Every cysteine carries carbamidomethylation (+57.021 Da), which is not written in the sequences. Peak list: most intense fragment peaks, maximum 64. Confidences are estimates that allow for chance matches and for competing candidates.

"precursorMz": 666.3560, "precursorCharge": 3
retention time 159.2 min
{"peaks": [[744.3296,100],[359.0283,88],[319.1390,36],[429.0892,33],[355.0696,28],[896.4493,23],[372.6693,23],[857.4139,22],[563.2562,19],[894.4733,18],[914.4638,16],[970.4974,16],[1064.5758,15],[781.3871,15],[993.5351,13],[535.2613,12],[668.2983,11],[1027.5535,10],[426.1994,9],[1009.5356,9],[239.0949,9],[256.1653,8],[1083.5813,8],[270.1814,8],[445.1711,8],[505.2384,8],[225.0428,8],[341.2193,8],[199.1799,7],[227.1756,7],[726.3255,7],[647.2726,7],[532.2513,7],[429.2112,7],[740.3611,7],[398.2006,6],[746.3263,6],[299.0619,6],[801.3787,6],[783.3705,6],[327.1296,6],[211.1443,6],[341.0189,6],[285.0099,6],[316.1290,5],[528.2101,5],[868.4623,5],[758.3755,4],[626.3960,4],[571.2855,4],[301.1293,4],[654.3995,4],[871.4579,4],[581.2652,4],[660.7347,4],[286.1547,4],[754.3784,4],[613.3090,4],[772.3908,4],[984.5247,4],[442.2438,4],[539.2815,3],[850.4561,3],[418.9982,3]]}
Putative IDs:
1) GVVWEETIILLPDNVHY: 0.99
Elemental formula: C94H141N21O27 | Calculated monoisotopic mass: 1996.0306 Da | Error: +7.8 ppm | Backbone bonds with an ion: 11 of 16 | Taxon: Homo sapiens | Neutral mass: 1996.046 Da
Interpreted peaks: 319.1390 (y2 +HY) | 532.2513 (y4 +NV) | 647.2726 (y5 +D) | 744.3296 (y6 +P) | 372.6693 (y6^2) | 857.4139 (y7 +L) | 429.2112 (y7^2) | 970.4974 (y8 +L) | 1083.5813 (y9 +I) | 256.1653 (b3 +GVV) | 442.2438 (b4 +W) | 571.2855 (b5 +E) | 801.3787 (b7 +ET) | 914.4638 (b8 +I) | 1027.5535 (b9 +I) | 301.1293 (y2-H2O) | 726.3255 (y6-H2O) | 783.3705 (b7-H2O) | 896.4493 (b8-H2O) | 1009.5356 (b9-H2O) | 199.1799 (II-CO internal) | 211.1443 (LP internal) | 227.1756 (II internal) | 286.1547 (VW internal) | 316.1290 (WE internal) | 327.1296 (PDN internal) | 426.1994 (PDNV internal) | 445.1711 (WEE internal) | 563.2562 (PDNVH internal)

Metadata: The sample derives from Homo sapiens. Which fragmentation method? HCD.